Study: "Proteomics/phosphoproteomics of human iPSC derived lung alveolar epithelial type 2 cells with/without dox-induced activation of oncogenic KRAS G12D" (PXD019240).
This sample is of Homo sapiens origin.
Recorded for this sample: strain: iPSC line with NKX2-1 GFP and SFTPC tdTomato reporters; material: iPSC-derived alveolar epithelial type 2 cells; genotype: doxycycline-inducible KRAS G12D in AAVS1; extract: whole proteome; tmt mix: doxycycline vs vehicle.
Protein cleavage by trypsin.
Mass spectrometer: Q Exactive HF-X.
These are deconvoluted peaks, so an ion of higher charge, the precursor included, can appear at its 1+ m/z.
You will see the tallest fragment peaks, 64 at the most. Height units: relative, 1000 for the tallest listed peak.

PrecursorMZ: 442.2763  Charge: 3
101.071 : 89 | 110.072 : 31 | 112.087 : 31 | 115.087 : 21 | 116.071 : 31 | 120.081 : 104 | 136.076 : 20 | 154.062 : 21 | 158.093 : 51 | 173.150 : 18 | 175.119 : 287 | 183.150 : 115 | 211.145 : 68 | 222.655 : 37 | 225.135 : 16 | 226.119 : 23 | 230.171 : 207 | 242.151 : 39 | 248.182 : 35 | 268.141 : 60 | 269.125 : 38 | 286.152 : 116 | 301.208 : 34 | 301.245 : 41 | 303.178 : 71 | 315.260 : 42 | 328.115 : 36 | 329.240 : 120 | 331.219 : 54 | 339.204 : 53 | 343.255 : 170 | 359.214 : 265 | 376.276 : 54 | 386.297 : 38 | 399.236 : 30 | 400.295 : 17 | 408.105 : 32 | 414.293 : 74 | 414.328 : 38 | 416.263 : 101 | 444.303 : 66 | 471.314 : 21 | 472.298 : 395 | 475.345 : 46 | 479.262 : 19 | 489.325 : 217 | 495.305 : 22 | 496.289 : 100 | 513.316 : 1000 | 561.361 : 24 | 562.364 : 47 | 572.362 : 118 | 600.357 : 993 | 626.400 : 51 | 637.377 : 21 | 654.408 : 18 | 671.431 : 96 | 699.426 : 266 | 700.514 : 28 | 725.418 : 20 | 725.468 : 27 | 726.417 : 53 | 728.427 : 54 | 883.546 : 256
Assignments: y1 at 175.119, y2 at 303.178, y3 at 416.263, y4 at 513.316, y5 at 626.400, y6 at 725.468, b1 at 359.214, b2 at 472.298, b3 at 600.357, b4 at 699.426, y1-17 at 158.093, y2-17 at 286.152, y3-17 at 399.236, y4-18 at 495.305, y4-17 at 496.289, a1 at 331.219, a2 at 444.303, a3 at 572.362, a4 at 671.431, int. IP-28 at 183.150, int. IP at 211.145, int. IQ at 242.151, int. PLQ at 339.204, Imm-Q at 101.071, Imm-R-17 at 112.087, cleaved tag at 230.171
Leading candidate: [+229.1629]-EIQVIPLQR, firm
PTMs: a TMT 6/10/11-plex tag on the N-terminus
Elemental formula: C57[13C]4H106N15[15N]O16
Precursor mass error: -0.5 ppm
Backbone bonds with an ion: 8 of 8
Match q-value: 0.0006
Residues whose order the peaks leave open: none